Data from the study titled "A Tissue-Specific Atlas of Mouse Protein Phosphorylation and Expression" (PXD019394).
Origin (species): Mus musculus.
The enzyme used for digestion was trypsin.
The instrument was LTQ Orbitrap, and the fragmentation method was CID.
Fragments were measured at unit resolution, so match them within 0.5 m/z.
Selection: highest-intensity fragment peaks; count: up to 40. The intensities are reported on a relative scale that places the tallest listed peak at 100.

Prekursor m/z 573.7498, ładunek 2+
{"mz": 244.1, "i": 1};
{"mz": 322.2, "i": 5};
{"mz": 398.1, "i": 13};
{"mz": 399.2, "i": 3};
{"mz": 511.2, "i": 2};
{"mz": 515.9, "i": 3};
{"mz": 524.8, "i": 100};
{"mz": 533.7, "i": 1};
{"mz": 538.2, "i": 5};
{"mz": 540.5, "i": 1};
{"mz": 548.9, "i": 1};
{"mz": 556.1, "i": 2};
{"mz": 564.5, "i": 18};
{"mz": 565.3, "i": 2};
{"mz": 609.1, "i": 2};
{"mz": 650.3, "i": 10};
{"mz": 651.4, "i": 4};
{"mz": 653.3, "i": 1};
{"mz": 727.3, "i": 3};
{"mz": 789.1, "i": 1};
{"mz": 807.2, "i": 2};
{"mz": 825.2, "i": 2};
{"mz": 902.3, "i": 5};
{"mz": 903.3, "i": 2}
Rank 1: GRLS(ph)DSEFR
Confidence in the match: probable, 90%
Bond coverage: 2 of 8
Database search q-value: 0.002
Residues the ladder does not order: G1-D5, S6-E7, F8-R9
Peak assignments:
{"mz": 244.1, "i": 1} unassigned;
{"mz": 322.2, "i": 5} y2;
{"mz": 398.1, "i": 13} unassigned;
{"mz": 399.2, "i": 3} unassigned;
{"mz": 511.2, "i": 2} b5-H3PO4;
{"mz": 515.9, "i": 3} unassigned;
{"mz": 524.8, "i": 100} p-H3PO4^2+;
{"mz": 533.7, "i": 1} unassigned;
{"mz": 538.2, "i": 5} y4;
{"mz": 540.5, "i": 1} unassigned;
{"mz": 548.9, "i": 1} unassigned;
{"mz": 556.1, "i": 2} unassigned;
{"mz": 564.5, "i": 18} p-H2O^2+;
{"mz": 565.3, "i": 2} unassigned;
{"mz": 609.1, "i": 2} b5;
{"mz": 650.3, "i": 10} unassigned;
{"mz": 651.4, "i": 4} unassigned;
{"mz": 653.3, "i": 1} unassigned;
{"mz": 727.3, "i": 3} b7-H3PO4;
{"mz": 789.1, "i": 1} unassigned;
{"mz": 807.2, "i": 2} unassigned;
{"mz": 825.2, "i": 2} b7;
{"mz": 902.3, "i": 5} unassigned;
{"mz": 903.3, "i": 2} unassigned